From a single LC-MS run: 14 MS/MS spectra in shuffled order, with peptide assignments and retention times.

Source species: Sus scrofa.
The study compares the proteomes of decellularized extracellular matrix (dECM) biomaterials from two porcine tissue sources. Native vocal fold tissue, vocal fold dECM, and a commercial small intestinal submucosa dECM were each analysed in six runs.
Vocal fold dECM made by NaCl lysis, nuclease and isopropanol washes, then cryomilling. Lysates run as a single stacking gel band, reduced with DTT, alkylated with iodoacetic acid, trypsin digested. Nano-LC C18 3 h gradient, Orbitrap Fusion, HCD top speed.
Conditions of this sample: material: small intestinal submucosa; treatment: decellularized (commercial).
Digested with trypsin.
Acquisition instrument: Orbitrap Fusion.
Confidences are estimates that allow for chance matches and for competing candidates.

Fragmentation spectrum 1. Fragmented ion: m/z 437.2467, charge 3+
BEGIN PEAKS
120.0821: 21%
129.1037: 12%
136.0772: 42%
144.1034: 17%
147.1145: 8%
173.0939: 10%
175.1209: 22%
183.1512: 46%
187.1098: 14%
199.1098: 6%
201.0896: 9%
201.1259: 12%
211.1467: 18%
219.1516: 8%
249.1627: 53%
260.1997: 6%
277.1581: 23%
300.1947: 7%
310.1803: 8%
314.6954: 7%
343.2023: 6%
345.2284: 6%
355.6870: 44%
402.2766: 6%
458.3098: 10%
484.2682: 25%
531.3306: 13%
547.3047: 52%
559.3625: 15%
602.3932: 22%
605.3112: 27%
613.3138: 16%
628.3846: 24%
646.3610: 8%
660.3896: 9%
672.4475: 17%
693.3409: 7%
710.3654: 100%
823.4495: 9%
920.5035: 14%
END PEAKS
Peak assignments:
ion	m/z
y1 +R	175.1209
y4 +AHT	484.2682
y5 +E	613.3138
y6 +P	710.3654
y6^2	355.6870
y7 +L	823.4495
y8 +P	920.5035
b2 +IY	277.1581
y6-17	693.3409
a2	249.1627
int EA-28	173.0939
int IP-28	183.1512
int EA	201.0896
int IP	211.1467
immonium Y	136.0772
Peptide: IYIPLPEAHTR - confident
RT (min): 63.8

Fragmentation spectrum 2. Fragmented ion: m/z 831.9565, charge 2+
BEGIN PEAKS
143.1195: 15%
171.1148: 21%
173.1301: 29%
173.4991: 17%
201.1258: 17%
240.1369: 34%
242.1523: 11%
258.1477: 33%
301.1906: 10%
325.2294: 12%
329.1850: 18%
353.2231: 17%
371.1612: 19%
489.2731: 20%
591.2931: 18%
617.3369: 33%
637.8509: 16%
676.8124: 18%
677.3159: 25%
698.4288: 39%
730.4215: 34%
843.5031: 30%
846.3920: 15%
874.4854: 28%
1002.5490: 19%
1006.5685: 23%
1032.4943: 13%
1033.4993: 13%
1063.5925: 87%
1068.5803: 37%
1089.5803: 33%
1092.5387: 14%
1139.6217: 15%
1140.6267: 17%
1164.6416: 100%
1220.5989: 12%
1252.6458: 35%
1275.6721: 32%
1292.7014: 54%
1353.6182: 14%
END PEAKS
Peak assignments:
ion	m/z
y3 +GPK	301.1906
y5 +ST	489.2731
y6 +Q	617.3369
y7 +I	730.4215
y8 +L	843.5031
y9 +Y	1006.5685
y10 +G	1063.5925
y11 +T	1164.6416
y12 +Q	1292.7014
b2 +AV	171.1148
b3 +S	258.1477
y12-17	1275.6721
y12-18^2	637.8509
b3-18	240.1369
b4-18	353.2231
a2	143.1195
int SI-28	173.1301
int SI	201.1258
int IQ	242.1523
int SIQ	329.1850
Peptide: AVSIQTGYLIQSTGPK - confident
RT (min): 70.2

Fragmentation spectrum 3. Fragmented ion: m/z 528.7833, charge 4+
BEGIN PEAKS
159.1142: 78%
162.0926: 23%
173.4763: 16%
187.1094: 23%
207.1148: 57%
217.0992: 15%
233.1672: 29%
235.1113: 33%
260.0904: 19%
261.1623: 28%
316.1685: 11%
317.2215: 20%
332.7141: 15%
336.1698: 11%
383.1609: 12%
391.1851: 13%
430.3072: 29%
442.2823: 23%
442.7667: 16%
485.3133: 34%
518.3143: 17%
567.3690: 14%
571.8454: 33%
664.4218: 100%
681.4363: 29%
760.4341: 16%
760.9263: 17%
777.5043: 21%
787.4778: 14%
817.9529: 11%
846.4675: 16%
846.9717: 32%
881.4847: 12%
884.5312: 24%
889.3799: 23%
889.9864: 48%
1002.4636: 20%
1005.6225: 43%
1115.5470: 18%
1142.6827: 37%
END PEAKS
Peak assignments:
ion	m/z
y3 +GIK	317.2215
y3^2	159.1142
y4 +L	430.3072
y5 +H	567.3690
y6 +P	664.4218
y6^2	332.7141
y7 +L	777.5043
y9 +DI	1005.6225
y10 +H	1142.6827
y10^2	571.8454
y13^2 +YTL	760.4341
y14^2 +D	817.9529
y15^2 +G	846.4675
y16^2 +S	889.9864
b2 +FS	235.1113
y16-17^2	881.4847
b2-18	217.0992
b3-18	316.1685
a2	207.1148
int SV	187.1094
int SGD	260.0904
int PHLGI	518.3143
y15^2 13C	846.9717
Peptide: FSVSGDYTLHDILPHLGIK - confident
RT (min): 89.7

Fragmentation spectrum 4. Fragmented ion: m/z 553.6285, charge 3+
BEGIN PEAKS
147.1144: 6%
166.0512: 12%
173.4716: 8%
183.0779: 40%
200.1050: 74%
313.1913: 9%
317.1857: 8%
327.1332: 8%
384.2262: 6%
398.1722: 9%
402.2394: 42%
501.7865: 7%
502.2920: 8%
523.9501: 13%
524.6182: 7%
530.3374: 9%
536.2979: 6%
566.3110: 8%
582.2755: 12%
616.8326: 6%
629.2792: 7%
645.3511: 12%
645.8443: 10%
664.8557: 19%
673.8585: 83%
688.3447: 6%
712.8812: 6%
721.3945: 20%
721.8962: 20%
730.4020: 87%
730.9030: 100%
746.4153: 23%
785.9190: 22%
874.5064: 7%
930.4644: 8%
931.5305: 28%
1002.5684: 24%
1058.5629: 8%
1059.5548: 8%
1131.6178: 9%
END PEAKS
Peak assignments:
ion	m/z
y1 +K	147.1144
y4 +PGT	402.2394
y5 +K	530.3374
y7 +SE	746.4153
y8 +K	874.5064
y9 +G	931.5305
y10 +A	1002.5684
y10^2	501.7865
y11 +E	1131.6178
y11^2	566.3110
y12^2 +T	616.8326
y13^2 +G	645.3511
y14^2 +G	673.8585
y15^2 +L	730.4020
b2 +AQ	200.1050
b3 +L	313.1913
y4-18	384.2262
y14-18^2	664.8557
y15-18^2	721.3945
y15-17^2	721.8962
y16-17^2	785.9190
b2-17	183.0779
y10^2 13C	502.2920
y15^2 13C	730.9030
Peptide: AQLGGTEAGKSEKPGTK - confident
RT (min): 20.5

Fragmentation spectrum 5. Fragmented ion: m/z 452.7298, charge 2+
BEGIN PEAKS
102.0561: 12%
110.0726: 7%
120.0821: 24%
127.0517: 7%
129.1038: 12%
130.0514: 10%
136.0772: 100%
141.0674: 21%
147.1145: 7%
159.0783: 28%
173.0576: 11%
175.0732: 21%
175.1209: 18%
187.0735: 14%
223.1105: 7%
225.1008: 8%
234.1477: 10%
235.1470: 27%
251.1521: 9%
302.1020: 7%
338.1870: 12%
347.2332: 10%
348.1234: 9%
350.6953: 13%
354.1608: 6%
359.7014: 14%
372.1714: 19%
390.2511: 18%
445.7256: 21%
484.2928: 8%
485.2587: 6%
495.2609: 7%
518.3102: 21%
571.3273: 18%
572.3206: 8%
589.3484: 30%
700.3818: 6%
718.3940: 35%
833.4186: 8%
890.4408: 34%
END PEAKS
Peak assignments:
ion	m/z
y1 +K	147.1145
y2 +S	234.1477
y3 +L	347.2332
y4 +H	484.2928
y5 +S	571.3273
y6 +F	718.3940
y6^2	359.7014
b2 +GE	187.0735
y1-18	129.1038
y6-18	700.3818
y6-18^2	350.6953
a2	159.0783
int SHL	338.1870
int FSH-18	354.1608
int FSH	372.1714
int FSHL	485.2587
immonium E	102.0561
immonium H	110.0726
immonium F	120.0821
Peptide: GEFSHLSK - confident
RT (min): 28.6

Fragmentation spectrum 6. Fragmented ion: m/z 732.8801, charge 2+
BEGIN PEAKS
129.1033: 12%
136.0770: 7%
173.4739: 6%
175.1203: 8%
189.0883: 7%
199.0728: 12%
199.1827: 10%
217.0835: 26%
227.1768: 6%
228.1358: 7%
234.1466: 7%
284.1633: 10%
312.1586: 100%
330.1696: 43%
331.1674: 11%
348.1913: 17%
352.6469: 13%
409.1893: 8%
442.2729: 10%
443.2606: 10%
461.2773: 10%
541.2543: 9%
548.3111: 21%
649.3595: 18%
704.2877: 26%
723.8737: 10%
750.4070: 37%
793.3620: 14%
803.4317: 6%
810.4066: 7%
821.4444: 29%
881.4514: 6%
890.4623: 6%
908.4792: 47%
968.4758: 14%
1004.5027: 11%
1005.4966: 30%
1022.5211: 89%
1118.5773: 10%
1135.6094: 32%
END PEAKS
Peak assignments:
ion	m/z
y2 +SK	234.1466
y3 +N	348.1913
y4 +L	461.2773
y5 +S	548.3111
y6 +T	649.3595
y7 +T	750.4070
y8 +A	821.4444
y9 +S	908.4792
y10 +N	1022.5211
y11 +L	1135.6094
b2 +DT	217.0835
b3 +L	330.1696
b10	1004.5027
y1-18	129.1033
y3-17	331.1674
y8-18	803.4317
y9-18	890.4623
y10-17	1005.4966
y11-17	1118.5773
b2-18	199.0728
b3-18	312.1586
a2	189.0883
int LL-28	199.1827
int LL	227.1768
int LN	228.1358
int TLLN	442.2729
Peptide: DTLLNSATTSLNSK - confident
RT (min): 67.2

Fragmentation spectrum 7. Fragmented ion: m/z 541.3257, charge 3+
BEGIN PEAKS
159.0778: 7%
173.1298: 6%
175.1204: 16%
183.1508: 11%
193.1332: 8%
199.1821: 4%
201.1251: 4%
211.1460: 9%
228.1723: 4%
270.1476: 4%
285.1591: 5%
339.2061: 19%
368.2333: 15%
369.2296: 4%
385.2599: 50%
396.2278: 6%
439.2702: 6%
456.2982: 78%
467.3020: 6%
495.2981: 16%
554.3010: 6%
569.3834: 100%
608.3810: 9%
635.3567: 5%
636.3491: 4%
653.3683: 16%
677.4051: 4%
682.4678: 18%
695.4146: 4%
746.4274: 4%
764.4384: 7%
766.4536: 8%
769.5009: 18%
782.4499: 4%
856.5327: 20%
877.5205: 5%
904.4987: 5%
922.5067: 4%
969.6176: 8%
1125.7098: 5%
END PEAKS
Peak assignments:
ion	m/z
y1 +R	175.1204
y3 +PL	385.2599
y3^2	193.1332
y4 +A	456.2982
y5 +L	569.3834
y6 +L	682.4678
y7 +S	769.5009
y8 +S	856.5327
y9 +L	969.6176
y11 +GV	1125.7098
b2 +AS	159.0778
b6	554.3010
b7 +V	653.3683
b8 +L	766.4536
y3-17	368.2333
y4-17	439.2702
b7-18	635.3567
b10-18	922.5067
int LS-28	173.1298
int PL-28	183.1508
int LS	201.1251
int PL	211.1460
int QGV	285.1591
int PLQ	339.2061
int PLQG	396.2278
int PLQGV	495.2981
int PLQGVL	608.3810
Peptide: ASPLQGVLSSLLAPLR - confident
RT (min): 121.0

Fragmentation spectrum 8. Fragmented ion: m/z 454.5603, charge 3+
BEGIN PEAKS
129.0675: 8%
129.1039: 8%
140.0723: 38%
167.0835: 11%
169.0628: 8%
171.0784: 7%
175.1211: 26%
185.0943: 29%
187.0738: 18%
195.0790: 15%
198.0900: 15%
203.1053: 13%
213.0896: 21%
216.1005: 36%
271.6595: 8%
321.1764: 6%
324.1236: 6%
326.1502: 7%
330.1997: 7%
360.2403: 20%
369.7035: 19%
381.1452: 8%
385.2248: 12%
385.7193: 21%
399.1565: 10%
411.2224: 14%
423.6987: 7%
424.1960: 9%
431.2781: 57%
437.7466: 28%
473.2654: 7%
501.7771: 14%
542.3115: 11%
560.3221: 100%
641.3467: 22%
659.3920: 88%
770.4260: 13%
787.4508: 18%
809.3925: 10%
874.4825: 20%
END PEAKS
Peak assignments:
ion	m/z
y1 +R	175.1211
y3 +GK	360.2403
y4 +A	431.2781
y5 +E	560.3221
y6 +V	659.3920
y6^2	330.1997
y7 +Q	787.4508
y8 +S	874.4825
y8^2	437.7466
y9^2 +A	473.2654
y10^2 +G	501.7771
y5-18	542.3115
y5-18^2	271.6595
y7-17	770.4260
y7-18^2	385.2248
y7-17^2	385.7193
b2-18	213.0896
b4-18	399.1565
a2	203.1053
int GA	129.0675
int EG-18	169.0628
int EG	187.0738
int SQ-18	198.0900
int SQ	216.1005
Peptide: ETEGASQVEAGKR - confident
RT (min): 22.7

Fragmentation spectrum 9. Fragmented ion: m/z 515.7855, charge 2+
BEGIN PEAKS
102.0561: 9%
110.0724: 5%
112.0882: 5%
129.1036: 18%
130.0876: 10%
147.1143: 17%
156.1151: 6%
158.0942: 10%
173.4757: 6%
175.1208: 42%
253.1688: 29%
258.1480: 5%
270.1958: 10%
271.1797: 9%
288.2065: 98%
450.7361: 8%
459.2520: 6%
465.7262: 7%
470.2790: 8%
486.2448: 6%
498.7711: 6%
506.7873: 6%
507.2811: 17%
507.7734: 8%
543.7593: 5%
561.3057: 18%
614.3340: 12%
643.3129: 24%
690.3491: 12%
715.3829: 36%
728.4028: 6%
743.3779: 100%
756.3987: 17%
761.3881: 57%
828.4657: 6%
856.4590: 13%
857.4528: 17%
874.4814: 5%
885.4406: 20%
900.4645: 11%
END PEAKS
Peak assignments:
ion	m/z
y1 +R	175.1208
y2 +I	288.2065
y5 +GSE	561.3057
y6 +E	690.3491
y7 +A	761.3881
y8^2 +R	459.2520
b2 +LR	270.1958
b4 +AE	470.2790
b6 +GS	614.3340
b7 +E	743.3779
b8 +I	856.4590
y1-17	158.0942
y2-17	271.1797
y8-17	900.4645
y8-17^2	450.7361
b2-17	253.1688
a7	715.3829
a8	828.4657
precursor-18^2	506.7873
precursor-17^2	507.2811
immonium E	102.0561
immonium R-17	112.0882
Peptide: LRAEGSEIR - confident
RT (min): 26.1

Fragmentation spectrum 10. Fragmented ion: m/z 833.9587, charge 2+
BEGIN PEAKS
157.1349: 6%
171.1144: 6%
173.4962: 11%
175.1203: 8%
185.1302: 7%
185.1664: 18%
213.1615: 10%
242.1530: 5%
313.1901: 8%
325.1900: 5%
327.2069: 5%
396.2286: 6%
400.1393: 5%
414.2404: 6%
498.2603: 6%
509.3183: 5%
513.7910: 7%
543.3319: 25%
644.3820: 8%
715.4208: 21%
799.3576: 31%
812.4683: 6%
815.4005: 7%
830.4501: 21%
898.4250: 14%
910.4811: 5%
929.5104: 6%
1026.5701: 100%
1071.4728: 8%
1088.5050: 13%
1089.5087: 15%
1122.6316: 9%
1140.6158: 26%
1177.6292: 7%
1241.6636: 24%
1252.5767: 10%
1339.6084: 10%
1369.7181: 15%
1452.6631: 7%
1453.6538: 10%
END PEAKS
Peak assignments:
ion	m/z
y1 +R	175.1203
y5	543.3319
y6 +T	644.3820
y7 +A	715.4208
y8 +D	830.4501
y9 +V	929.5104
y10 +P	1026.5701
y10^2	513.7910
y11 +N	1140.6158
y12 +T	1241.6636
y14 +GA	1369.7181
b2 +AL	185.1302
b6-18	509.3183
a2	157.1349
int IG	171.1144
int IGA	242.1530
Peptide: ALIGATNPVDATPGTIR - confident
RT (min): 68.6

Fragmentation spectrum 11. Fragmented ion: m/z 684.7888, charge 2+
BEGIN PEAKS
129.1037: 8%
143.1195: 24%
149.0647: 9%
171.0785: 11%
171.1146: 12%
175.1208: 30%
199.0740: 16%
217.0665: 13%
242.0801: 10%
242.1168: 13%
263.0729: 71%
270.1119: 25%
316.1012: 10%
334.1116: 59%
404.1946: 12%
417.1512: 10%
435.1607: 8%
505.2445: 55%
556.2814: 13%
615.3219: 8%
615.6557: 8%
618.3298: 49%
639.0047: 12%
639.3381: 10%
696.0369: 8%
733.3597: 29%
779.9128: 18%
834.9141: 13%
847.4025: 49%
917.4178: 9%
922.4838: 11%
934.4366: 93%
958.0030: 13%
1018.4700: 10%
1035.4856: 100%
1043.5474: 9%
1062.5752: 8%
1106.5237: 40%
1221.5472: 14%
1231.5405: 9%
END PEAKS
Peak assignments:
ion	m/z
y1 +R	175.1208
y3 +ND	404.1946
y4 +T	505.2445
y5 +I	618.3298
y6 +D	733.3597
y7 +N	847.4025
y8 +S	934.4366
y9 +T	1035.4856
y10 +A	1106.5237
y11 +D	1221.5472
b2 +M[Oxidation]D	263.0729
b3 +A	334.1116
b4 +T	435.1607
y8-17	917.4178
b2-64	199.0740
b3-64	270.1119
b3-18	316.1012
b4-18	417.1512
Peptide: M[Oxidation]DATSNDITNDR - confident
RT (min): 33.7

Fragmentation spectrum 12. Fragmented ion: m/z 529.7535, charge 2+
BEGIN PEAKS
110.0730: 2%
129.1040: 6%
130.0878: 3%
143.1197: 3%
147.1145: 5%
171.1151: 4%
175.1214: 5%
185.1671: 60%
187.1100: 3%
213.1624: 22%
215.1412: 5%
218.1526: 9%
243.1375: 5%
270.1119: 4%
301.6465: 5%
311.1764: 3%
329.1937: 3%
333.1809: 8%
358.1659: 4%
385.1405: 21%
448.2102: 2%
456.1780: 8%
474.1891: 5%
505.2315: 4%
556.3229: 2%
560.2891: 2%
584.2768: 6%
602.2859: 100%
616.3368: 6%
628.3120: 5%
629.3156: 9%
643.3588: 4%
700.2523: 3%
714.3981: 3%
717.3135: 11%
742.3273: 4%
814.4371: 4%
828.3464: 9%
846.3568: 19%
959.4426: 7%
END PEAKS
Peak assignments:
ion	m/z
y1 +K	147.1145
y2 +A	218.1526
y3 +D	333.1809
y4 +D	448.2102
y5 +G	505.2315
y6 +P	602.2859
y6^2	301.6465
y7 +D	717.3135
y8 +E	846.3568
y9 +L	959.4426
b2 +VL	213.1624
y1-18	129.1040
y1-17	130.0878
y6-18	584.2768
y8-18	828.3464
a2	185.1671
int LE-28	215.1412
int LE	243.1375
int DPG	270.1119
int LED	358.1659
int DPGD	385.1405
int PGDDA	456.1780
Peptide: VLEDPGDDAK - confident
RT (min): 34.8

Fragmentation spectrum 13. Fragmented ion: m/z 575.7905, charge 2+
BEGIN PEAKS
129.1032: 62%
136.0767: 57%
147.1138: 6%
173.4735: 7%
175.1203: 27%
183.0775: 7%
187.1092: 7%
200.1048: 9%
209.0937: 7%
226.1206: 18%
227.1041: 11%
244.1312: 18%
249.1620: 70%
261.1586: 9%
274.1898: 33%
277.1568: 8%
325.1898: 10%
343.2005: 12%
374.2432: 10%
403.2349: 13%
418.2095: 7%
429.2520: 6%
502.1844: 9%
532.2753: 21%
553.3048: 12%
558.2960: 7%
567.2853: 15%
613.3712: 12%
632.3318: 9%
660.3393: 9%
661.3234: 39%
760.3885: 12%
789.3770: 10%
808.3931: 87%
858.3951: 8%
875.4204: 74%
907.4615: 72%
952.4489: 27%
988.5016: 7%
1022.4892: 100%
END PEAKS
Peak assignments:
ion	m/z
y1 +R	175.1203
y2 +V	274.1898
y3 +E	403.2349
y4 +E	532.2753
y5 +E	661.3234
y6 +F	808.3931
y7 +V	907.4615
y8 +D	1022.4892
b2 +KD	244.1312
b3 +V	343.2005
b2-18	226.1206
b2-17	227.1041
b3-18	325.1898
precursor-17^2	567.2853
Peptide: KDVFEEEVR - confident
RT (min): 44.0

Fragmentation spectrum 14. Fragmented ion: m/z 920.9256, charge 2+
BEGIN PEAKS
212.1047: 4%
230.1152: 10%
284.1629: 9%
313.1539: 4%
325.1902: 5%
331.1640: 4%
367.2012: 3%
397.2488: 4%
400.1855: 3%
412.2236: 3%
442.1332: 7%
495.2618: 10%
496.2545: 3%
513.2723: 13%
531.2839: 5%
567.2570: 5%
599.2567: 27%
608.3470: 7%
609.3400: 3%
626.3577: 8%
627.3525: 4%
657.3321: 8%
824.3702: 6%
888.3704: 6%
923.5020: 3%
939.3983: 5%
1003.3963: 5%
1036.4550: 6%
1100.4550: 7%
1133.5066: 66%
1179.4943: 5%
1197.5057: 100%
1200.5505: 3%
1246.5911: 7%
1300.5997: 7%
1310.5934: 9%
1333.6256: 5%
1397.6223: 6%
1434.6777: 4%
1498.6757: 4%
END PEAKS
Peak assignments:
ion	m/z
y6	888.3704
y7 +D	1003.3963
y8 +P	1100.4550
y9 +P	1197.5057
y9^2	599.2567
y10 +L	1310.5934
y11 +S	1397.6223
y12 +T	1498.6757
b5	531.2839
y6-64	824.3702
y7-64	939.3983
y8-64	1036.4550
y9-64	1133.5066
y9-18	1179.4943
y9-64^2	567.2570
y11-64	1333.6256
y12-64	1434.6777
b3-18	325.1902
b5-18	513.2723
b6-18	626.3577
b11-17	1246.5911
int TQ-18	212.1047
int TQ	230.1152
int TQT-18	313.1539
int TQT	331.1640
Peptide: ITQTSLPPDM[Oxidation]YEC[Carboxymethyl]LR - confident
RT (min): 68.9